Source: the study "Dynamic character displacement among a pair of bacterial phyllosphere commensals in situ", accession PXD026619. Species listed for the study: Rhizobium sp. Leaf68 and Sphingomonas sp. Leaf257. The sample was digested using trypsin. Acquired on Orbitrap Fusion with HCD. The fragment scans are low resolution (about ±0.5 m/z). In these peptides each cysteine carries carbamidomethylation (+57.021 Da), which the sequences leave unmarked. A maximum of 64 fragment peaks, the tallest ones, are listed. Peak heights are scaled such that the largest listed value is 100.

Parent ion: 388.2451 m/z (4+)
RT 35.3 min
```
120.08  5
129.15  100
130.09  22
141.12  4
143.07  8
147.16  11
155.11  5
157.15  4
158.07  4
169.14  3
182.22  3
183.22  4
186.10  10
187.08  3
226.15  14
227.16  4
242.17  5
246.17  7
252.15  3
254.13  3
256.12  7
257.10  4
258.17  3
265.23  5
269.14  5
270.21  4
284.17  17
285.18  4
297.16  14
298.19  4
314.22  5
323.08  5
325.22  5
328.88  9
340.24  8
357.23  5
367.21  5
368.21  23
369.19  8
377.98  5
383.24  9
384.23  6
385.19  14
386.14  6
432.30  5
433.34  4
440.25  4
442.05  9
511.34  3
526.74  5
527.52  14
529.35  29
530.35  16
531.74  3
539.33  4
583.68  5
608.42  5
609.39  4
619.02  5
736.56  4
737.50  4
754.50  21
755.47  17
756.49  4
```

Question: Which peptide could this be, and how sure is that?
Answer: KANALGLKPKPWVK, very high

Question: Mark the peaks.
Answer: {"y1-H2O": 129.15, "y1": 147.16, "y2": 246.17, "b3-NH3": 297.16, "b3": 314.22, "b4-H2O": 367.21, "b4-NH3": 368.21, "b4-NH3 isotope": 369.19, "b4": 385.19, "y3": 432.30, "y7²⁺": 442.05, "y4": 529.35, "y11²⁺": 619.02, "y6-NH3": 737.50, "y6": 754.50}

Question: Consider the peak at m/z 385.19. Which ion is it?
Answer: At m/z 385.19: b4, corresponding to the first 4 residues (KANA), charge 1+.

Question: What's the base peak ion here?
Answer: m/z: 129.15 | Ion: y1-H2O | Description: the last residue (K), charge 1+ after loss of water

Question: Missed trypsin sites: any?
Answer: It contains 1, located after K1.

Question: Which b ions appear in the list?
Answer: b3 and b4.